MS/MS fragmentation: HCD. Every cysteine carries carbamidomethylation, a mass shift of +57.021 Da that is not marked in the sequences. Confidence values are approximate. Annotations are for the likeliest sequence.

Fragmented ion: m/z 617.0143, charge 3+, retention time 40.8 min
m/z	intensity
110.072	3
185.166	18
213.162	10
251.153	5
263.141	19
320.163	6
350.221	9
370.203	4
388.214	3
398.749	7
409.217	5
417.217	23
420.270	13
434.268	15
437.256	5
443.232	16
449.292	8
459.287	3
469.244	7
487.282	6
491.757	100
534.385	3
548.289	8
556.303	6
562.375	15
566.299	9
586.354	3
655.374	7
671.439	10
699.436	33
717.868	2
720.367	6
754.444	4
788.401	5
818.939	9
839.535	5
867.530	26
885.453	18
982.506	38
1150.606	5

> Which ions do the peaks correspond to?
263.141 (y2); 320.163 (y3); 417.217 (y4); 788.401 (y7); 885.453 (y8); 443.232 (y8(2+)); 982.506 (y9); 491.757 (y9(2+)); 1150.606 (y11); 818.939 (y15(2+)); 213.162 (b2); 449.292 (b4); 562.375 (b5); 699.436 (b6); 350.221 (b6(2+)); 398.749 (b7(2+)); 867.530 (b8); 434.268 (b8(2+)); 185.166 (a2); 534.385 (a5); 671.439 (a6); 839.535 (a8); 251.153 (internal HL); 388.214 (internal HLH); 437.256 (internal PPNK); 469.244 (internal PNKE); 487.282 (internal VHLH); 566.299 (internal PPNKE); 110.072 (imm(H))

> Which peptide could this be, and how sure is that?
IVVHLHPAPPNKEPGPF (confident, 99%)

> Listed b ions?
b2, b4, b5, b6, b7 and b8.

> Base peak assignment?
Peak at m/z 491.757, assigned y9(2+): the last 9 residues (PPNKEPGPF), charge 2+.